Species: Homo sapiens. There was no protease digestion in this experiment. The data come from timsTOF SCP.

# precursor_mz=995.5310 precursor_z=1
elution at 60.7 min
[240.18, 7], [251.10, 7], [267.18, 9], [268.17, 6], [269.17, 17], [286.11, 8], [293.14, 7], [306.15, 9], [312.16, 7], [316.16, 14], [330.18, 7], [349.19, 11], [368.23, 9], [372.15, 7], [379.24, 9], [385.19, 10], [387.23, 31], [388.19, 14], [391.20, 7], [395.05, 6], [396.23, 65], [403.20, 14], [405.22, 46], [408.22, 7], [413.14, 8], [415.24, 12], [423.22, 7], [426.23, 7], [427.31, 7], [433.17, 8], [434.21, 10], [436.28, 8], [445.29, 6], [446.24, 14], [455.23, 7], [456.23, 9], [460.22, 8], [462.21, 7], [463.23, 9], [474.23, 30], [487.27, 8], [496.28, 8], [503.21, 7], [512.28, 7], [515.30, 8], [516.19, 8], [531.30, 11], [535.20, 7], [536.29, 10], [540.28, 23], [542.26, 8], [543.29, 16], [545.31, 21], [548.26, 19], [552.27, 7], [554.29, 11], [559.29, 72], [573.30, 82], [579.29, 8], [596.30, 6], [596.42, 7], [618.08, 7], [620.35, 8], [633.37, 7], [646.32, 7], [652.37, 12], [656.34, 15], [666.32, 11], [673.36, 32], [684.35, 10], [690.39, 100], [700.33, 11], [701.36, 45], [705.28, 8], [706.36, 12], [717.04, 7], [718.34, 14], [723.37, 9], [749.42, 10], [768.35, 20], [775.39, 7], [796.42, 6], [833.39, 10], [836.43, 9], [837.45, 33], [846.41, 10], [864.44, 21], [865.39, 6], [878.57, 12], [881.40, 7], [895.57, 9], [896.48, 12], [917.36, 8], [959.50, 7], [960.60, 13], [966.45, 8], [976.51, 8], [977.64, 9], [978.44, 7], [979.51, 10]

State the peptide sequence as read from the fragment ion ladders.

Given a precursor m/z of 995.5310 and a charge of 1+, the neutral mass equals 994.524 Da.

y series | from C-terminus | start H2O + H+ (19.018):
y 423.22: +404.20 = a gap that this step does not resolve
y 690.39: +267.17 = a gap that this step does not resolve
y 837.45: +147.06 = F
Step from the last y ion to MH+: 158.08 = a gap that fits A + S, or G + T (order open)

Beginning at a proton (1.007), read the b ions from the N-terminus:
b 306.15: +305.14 = a gap that this step does not resolve
b 403.20: +97.05 = P
b 474.23: +71.03 = A
b 573.30: +99.07 = V
b 701.36: +128.06 = Q
b 864.44: +163.08 = Y
MH+ - H2O - last b ion: 113.08 = L/I

Putting the steps together: [gap 158.08]FPAVQYL. This is not a full sequence. I and L are not distinguished.

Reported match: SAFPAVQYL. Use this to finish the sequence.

Gap 158.08 -> SA (158.069)
The peptide's calculated mass is 994.512 Da.

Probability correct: 0.99
Fragment annotation: 268.17 = int(PAV), 306.15 = b(3), 316.16 = int(AFP), 385.19 = b(4)-H2O, 396.23 = int(PAVQ), 403.20 = b(4), 405.22 = y(3)-H2O, 415.24 = int(FPAV), 423.22 = y(3), 446.24 = a(5), 456.23 = b(5)-H2O, 474.23 = b(5), 545.31 = a(6), 559.29 = int(PAVQY), 573.30 = b(6), 673.36 = y(6)-NH3, 684.35 = b(7)-NH3, 690.39 = y(6), 701.36 = b(7), 836.43 = a(8), 837.45 = y(7), 846.41 = b(8)-H2O, 864.44 = b(8)